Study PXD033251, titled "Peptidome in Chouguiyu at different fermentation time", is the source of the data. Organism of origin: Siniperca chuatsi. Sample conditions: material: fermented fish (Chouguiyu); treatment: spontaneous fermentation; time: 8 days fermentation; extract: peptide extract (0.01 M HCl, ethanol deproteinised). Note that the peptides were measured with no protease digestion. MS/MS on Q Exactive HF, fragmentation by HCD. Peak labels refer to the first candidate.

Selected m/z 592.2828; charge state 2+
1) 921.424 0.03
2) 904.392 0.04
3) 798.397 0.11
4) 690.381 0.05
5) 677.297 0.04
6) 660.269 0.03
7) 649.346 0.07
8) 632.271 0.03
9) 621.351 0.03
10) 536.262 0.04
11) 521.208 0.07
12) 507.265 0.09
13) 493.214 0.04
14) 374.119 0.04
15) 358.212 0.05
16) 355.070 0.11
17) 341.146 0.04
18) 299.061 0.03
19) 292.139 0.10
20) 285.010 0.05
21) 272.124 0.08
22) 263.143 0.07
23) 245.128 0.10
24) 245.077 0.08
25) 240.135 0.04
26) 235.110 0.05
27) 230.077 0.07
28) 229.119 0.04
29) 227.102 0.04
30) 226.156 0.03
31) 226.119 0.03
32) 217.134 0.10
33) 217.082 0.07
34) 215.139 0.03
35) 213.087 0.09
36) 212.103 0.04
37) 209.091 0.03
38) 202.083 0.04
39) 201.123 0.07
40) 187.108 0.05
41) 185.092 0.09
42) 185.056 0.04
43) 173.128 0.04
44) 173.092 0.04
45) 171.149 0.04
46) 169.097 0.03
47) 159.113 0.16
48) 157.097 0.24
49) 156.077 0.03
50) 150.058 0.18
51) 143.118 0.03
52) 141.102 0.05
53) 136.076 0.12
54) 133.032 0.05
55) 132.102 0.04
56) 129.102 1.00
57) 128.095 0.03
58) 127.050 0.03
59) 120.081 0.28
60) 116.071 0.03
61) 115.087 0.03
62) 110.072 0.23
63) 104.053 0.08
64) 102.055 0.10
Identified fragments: 150.058 y1 +M, 263.143 y2 +I, 507.265 y4 +PF, 798.397 y7 +PGH, 157.097 b2 +GV, 272.124 b3 +D, 677.297 b7, 921.424 b9 +PF, 660.269 b7-17, 904.392 b9-17, 129.102 a2, 202.083 int. DN-28, 212.103 int. NP, 217.134 int. PF-28, 230.077 int. DN, 245.128 int. PF, 292.139 int. PGH, 358.212 int. PFI, 536.262 int. PGHPF, 649.346 int. PGHPFI, 104.053 immonium M, 110.072 immonium H, 120.081 immonium F
Best match: GVDNPGHPFIM, probability 99%
Modifications: none; Monoisotopic mass: 1182.5492 Da; Matched intensity: 59%; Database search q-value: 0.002; Protein: creatine kinase (C7ASM1); Position in protein: 60-70; Precursor neutral mass: 1182.551 Da; Residues the ladder does not order: G1-V2, P5-H7, P8-F9